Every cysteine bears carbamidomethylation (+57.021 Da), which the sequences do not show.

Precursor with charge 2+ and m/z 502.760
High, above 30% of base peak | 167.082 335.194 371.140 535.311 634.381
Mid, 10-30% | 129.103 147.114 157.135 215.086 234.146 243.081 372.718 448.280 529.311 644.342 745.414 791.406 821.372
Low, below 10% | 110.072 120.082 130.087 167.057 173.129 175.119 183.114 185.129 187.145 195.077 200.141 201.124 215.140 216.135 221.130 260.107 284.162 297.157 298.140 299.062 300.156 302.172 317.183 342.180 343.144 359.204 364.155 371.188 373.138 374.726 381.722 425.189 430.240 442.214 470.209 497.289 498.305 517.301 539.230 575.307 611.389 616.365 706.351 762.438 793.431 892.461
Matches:
1. (-17.03)-QMQVSLTSK (confidence 99%)
Modified residues: cyclisation to pyroglutamate on the N-terminus | Formula: C42H73N11O15S | Monoisotopic mass: 1003.5008 Da | Intensity explained: 71% | Organism: Homo sapiens | Neutral mass: 1003.505 Da | Residues whose order the peaks leave open: Q1-M2
Assigned peaks: y1+ at 147.114; y2+ at 234.146; y3+ at 335.194; y4+ at 448.280; y5+ at 535.311; y6+ at 634.381; y7+ at 762.438; y7++ at 381.722; b2+ at 243.081; b3+ at 371.140; b4+ at 470.209; y1-H2O+ at 129.103; y1-NH3+ at 130.087; y2-H2O+ at 216.135; y3-H2O+ at 317.183; y5-H2O+ at 517.301; y6-H2O+ at 616.365; y7-NH3+ at 745.414; y7-H2O++ at 372.718; b5-H2O+ at 539.230; a2+ at 215.086; a3+ at 343.144; a4+ at 442.214; SL-CO internal at 173.129; SL-H2O internal at 183.114; LT-CO internal at 187.145; SL internal at 201.124; LT internal at 215.140; MQ internal at 260.107; SLT-H2O internal at 284.162; SLT internal at 302.172

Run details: Sample origin: Homo sapiens. enzyme=trypsin. Peptide fragmentation: HCD.